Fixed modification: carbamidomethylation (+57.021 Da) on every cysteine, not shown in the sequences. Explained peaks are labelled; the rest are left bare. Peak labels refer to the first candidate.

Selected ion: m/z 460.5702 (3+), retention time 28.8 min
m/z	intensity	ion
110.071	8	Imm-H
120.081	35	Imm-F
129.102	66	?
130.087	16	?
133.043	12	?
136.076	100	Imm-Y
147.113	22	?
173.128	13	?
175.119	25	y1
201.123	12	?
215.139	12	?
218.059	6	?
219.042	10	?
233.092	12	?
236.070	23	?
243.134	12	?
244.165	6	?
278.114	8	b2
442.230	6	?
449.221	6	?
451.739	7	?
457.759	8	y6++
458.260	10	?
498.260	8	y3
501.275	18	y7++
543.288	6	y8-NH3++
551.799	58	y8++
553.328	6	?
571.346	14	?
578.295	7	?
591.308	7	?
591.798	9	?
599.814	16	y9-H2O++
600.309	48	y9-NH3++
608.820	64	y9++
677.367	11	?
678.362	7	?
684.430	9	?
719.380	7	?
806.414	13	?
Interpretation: YNTSFIRHWR
Chance of being right: 0.99
Theoretical neutral mass: 1378.6895 Da
Precursor mass error: -0.5 ppm
Intensity explained: 54%
Cleavages seen: 6 of 9
Observed mass: 1378.689 Da

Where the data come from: These are HCD spectra. These are synthetic peptides, not a digest.